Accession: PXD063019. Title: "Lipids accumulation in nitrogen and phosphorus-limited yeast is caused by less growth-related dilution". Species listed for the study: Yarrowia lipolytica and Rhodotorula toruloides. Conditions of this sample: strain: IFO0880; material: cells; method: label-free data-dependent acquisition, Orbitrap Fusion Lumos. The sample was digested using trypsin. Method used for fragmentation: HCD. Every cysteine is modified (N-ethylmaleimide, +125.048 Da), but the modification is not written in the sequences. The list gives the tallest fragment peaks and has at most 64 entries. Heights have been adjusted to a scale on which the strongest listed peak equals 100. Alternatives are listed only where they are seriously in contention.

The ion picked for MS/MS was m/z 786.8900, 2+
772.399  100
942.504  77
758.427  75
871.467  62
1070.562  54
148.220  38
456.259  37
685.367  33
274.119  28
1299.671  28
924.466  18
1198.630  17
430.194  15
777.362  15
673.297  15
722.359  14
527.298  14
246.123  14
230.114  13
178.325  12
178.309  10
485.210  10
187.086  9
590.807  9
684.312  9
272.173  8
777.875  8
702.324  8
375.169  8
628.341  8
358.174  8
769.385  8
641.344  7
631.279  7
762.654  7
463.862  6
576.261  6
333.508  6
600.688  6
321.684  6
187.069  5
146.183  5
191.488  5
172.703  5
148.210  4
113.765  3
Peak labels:
272.17: y2 +PR
456.26: y4 +PS
527.30: y5 +A
628.34: y6 +T
685.37: y7 +G
772.40: y8 +S
871.47: y9 +V
942.50: y10 +A
1070.56: y11 +Q
1198.63: y12 +Q
1299.67: y13 +T
274.12: b2 +SW
375.17: b3 +T
702.32: b6 +QQA
590.81: y12-H2O++
684.31: b6-H2O
246.12: a2
230.11: int TQ
358.17: int TQQ
Peptide: SWTQQAVSGTAPSPR
Est. probability: 99%
Molecular formula: C67H105N21O23; Monoisotopic mass: 1571.7692 Da; Precursor error: -2.4 ppm; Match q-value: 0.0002; From protein: Galactose oxidase (FGENESH: predicted gene_13.137, A0A0K3CT90); Protein positions: 314-328; Protein's organism: Rhodotorula toruloides